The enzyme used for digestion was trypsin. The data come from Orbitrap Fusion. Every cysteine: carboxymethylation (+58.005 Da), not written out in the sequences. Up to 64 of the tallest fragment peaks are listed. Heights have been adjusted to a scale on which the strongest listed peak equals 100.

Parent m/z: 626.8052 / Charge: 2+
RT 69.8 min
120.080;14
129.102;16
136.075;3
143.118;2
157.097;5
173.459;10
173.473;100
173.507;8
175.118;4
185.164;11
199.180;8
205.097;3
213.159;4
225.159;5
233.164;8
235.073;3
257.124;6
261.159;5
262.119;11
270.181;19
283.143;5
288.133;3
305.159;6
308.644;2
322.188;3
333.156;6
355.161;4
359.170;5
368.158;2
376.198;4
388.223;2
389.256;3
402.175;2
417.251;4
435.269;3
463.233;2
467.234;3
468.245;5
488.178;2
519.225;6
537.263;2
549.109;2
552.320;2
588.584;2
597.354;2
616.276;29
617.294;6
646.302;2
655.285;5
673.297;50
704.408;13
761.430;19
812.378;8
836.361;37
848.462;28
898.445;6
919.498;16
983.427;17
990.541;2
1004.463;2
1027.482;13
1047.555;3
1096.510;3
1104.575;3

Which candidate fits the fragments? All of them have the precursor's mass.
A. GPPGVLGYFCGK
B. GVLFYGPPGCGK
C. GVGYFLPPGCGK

B

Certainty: 99%
Ion assignments:
y5: 519.225
y6: 616.276
y6++: 308.644
y7: 673.297
y8: 836.361
y9: 983.427
y10: 1096.510
b2: 157.097
b3: 270.181
b4: 417.251
a2: 129.102
a4: 389.256
internal-FYG: 368.158
imm F: 120.080
imm Y: 136.075